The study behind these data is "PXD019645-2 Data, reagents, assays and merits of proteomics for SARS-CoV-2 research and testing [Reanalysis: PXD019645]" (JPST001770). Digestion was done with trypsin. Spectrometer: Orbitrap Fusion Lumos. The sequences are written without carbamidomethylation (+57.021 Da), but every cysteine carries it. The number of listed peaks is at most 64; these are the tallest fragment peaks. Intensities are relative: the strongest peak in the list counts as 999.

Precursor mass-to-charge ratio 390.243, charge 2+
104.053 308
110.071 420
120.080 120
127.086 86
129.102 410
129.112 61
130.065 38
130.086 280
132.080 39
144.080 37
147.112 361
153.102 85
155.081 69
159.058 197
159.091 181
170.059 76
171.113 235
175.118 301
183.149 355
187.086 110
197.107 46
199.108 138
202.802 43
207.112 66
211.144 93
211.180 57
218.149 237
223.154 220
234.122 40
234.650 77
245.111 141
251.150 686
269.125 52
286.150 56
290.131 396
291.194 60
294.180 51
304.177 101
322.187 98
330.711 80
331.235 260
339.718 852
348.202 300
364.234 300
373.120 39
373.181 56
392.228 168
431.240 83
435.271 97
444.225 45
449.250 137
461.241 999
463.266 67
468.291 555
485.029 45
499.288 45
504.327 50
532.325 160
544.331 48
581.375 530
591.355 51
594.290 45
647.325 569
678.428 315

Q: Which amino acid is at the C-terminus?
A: K, lysine.

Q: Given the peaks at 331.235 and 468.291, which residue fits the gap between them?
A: Observed difference: 137.056. Matching residue: histidine (H). Residue mass: 137.059.

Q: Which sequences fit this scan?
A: TPLHLAK - 99%

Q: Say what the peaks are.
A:
- 110.071: immonium H
- 129.102: y1-18
- 130.086: y1-17
- 147.112: y1
- 171.113: a2
- 199.108: b2
- 218.149: y2
- 234.650: y4^2
- 291.194: y5^2
- 294.180: b3-18
- 322.187: int HLA
- 331.235: y3
- 339.718: y6^2
- 348.202: int PLH
- 364.234: int LHL
- 431.240: b4-18
- 435.271: int LHLA
- 449.250: b4
- 468.291: y4
- 532.325: int PLHLA
- 581.375: y5
- 678.428: y6

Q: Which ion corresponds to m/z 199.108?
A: m/z 199.108 is due to b2, that is, the first 2 residues (TP), charge 1+.